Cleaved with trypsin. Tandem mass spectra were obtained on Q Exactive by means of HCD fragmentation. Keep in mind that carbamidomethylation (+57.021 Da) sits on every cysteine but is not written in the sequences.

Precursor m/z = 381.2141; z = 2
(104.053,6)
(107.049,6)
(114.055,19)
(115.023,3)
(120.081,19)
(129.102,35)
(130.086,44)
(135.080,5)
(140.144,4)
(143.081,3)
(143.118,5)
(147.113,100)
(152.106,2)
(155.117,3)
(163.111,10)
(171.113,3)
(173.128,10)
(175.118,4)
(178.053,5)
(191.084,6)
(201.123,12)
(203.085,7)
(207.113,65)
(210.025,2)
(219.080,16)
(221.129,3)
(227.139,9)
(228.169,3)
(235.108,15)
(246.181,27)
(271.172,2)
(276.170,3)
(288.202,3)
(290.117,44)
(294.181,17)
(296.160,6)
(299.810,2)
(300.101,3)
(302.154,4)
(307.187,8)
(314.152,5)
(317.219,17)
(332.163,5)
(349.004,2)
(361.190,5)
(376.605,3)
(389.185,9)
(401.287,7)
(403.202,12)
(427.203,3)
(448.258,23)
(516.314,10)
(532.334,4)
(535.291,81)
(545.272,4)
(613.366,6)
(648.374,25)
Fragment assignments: 147.113 y1 | 246.181 y2 | 317.219 y3 | 448.258 y4 | 535.291 y5 | 648.374 y6 | 114.055 b1 | 227.139 b2 | 129.102 y1-H2O | 130.086 y1-NH3 | 228.169 y2-H2O | 296.160 b3-H2O | 427.203 b4-H2O | 143.118 int AV-CO | 171.113 int AV | 173.128 int LS-CO | 191.084 int SM-CO | 201.123 int LS | 203.085 int MA | 219.080 int SM | 290.117 int SMA | 302.154 int MAV | 314.152 int LSM-H2O | 332.163 int LSM | 389.185 int SMAV | 403.202 int LSMA | 104.053 immonium M
Possible identities:
1) [Acetyl]-ALSMAVK, probability 0.99
Theoretical neutral mass: 760.4153 Da
Bond coverage: 6 of 6
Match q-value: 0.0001
Observed mass: 760.414 Da
Residues the ladder does not order: none